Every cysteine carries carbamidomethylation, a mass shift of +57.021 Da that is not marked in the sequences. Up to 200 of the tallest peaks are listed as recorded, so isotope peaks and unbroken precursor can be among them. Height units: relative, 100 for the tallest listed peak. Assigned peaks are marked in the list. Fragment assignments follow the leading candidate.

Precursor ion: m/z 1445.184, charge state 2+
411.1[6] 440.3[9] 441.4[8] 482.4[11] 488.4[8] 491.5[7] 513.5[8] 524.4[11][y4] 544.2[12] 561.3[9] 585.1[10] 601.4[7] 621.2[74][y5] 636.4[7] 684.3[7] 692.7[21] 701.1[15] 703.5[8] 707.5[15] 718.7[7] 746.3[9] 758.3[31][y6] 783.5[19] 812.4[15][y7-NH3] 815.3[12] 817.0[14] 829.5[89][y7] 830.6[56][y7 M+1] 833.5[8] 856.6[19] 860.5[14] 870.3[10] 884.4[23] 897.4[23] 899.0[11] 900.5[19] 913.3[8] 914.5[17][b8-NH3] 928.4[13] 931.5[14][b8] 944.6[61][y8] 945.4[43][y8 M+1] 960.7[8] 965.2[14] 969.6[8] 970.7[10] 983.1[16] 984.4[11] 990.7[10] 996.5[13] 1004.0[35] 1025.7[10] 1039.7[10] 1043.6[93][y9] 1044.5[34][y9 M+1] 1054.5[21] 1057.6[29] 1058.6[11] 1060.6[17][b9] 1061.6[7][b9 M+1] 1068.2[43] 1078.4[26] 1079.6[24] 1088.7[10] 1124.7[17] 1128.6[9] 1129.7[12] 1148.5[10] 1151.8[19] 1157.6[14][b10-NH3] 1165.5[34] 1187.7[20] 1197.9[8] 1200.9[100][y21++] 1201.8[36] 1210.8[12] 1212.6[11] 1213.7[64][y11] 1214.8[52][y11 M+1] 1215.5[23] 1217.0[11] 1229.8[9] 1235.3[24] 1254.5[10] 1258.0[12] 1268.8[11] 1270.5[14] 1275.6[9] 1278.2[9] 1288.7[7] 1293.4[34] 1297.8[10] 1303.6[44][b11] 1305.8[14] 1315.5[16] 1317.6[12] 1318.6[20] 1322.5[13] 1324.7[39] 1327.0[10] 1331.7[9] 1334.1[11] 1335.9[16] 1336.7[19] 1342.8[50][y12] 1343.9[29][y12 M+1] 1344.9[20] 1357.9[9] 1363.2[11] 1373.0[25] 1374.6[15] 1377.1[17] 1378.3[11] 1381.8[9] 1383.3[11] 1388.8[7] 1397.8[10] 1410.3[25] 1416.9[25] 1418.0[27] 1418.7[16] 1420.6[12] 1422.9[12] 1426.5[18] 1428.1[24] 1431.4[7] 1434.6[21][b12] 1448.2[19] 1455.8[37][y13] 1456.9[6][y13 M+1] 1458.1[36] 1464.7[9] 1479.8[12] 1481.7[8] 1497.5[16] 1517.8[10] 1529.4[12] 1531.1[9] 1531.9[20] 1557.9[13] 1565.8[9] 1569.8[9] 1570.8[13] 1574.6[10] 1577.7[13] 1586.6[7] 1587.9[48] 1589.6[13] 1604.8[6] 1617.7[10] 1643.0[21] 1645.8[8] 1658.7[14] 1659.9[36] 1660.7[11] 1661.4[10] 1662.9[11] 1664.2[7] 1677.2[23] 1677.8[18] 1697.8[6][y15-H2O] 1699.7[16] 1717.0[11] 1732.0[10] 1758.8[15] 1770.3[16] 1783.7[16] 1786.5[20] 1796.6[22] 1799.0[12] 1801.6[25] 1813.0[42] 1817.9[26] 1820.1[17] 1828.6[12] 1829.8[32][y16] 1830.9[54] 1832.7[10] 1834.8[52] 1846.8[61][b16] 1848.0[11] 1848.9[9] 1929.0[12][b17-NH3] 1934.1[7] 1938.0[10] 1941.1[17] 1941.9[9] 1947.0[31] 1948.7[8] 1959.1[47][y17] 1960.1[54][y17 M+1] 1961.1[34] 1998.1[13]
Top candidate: FINDVENVENEMLEGIVDAHPDYVK
How sure: 0.99
Mods: none
Bonds covered: 13 of 24

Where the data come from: Taxonomy: Eubacterium limosum. Conditions of this sample: strain: ATCC 8486; genome: CP019962.1; material: cells; treatment: gamma-butyrobetaine as growth substrate; dose: 50 mM; medium: defined anaerobic low salt medium. Proteolytic enzyme: trypsin. What were the spectra measured on? Orbitrap Fusion. Expect fragment mass errors of up to 0.5 m/z.